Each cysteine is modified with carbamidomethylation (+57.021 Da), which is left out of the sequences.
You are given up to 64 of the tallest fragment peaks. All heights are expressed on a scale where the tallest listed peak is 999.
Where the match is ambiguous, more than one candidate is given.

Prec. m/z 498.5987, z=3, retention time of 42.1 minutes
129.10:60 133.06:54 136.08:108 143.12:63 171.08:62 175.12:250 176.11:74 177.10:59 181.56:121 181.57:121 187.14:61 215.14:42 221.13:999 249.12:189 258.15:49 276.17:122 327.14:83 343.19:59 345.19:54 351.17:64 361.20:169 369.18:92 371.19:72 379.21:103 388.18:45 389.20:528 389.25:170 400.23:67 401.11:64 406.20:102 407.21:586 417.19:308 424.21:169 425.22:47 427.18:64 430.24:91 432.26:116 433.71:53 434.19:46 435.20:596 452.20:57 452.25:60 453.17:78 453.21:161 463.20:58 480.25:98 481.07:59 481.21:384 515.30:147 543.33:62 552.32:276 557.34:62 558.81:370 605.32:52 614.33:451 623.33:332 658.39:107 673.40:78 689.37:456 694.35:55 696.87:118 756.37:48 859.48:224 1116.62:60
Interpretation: TFESK[Acetyl]K[Acetyl]HYLTR [good]
Modifications: acetylation on K5 and acetylation on K6; Molecular formula: C68H104N18O20; Intensity explained: 46%; Bonds covered: 10 of 10; Protein match: Protein FMP27, mitochondrial (FMP27, Q06179); Position in protein: 1585-1595; Species: Saccharomyces cerevisiae; Measured neutral mass: 1492.774 Da
Fragment annotation: a2 (221.13), y5 (689.37), y9-18^2+ (614.33), y8^2+ (558.81), y9^2+ (623.33), y4 (552.32), y1 (175.12), y6 (859.48), b2 (249.12), y3 (389.25), y7^2+ (515.30), y2 (276.17), y10^2+ (696.87), imm(Y) (136.08), y6^2+ (430.24), imm(K(ac)) (143.12), LT-28 internal (187.14), y8 (1116.62), y5^2+ (345.19), SK[Acetyl] internal (258.15), LT internal (215.14)

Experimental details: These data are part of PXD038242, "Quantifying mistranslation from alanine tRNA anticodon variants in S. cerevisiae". Sample organism: Saccharomyces cerevisiae. The sample: material: cells; medium: medium lacking leucine and uracil. Proteins were cut into peptides with trypsin. Data were collected with HCD fragmentation on Orbitrap Eclipse.